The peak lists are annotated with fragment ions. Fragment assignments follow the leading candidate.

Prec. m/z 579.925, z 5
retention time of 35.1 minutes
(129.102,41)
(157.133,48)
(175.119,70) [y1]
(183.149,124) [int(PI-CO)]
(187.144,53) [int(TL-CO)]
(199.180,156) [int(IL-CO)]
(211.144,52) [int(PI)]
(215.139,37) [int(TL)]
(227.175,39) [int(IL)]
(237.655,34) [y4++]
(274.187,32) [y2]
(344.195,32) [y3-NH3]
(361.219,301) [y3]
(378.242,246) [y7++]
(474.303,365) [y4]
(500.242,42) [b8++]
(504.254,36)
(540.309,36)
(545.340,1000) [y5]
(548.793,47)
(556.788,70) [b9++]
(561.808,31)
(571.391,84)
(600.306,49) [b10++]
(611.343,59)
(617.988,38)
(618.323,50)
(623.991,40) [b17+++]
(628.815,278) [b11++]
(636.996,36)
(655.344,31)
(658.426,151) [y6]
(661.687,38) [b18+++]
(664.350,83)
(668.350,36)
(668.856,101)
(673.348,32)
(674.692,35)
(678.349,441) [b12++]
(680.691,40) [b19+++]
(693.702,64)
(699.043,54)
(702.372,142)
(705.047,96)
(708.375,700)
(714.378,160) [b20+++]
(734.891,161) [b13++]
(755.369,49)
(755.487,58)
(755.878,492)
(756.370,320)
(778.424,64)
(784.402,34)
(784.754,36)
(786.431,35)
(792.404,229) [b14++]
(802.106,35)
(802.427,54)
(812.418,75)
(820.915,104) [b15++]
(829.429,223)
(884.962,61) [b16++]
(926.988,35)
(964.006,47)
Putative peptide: REEDRAEILSGVLDGKTLGTPIAISVR
P(correct): 0.99
Modified residues: none; Molecular formula: C124H215N37O42; Monoisotopic mass: 2894.5825 Da; Matched intensity: 56%; Bonds covered: 19 of 26; Observed mass: 2894.589 Da; Stretches of unproven order: R1-I8

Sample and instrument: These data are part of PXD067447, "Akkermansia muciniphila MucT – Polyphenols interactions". Organism(s): Akkermansia muciniphila ATCC BAA-835. Protease used: trypsin. Tandem mass spectra were obtained on Orbitrap Exploris 480 by means of HCD fragmentation.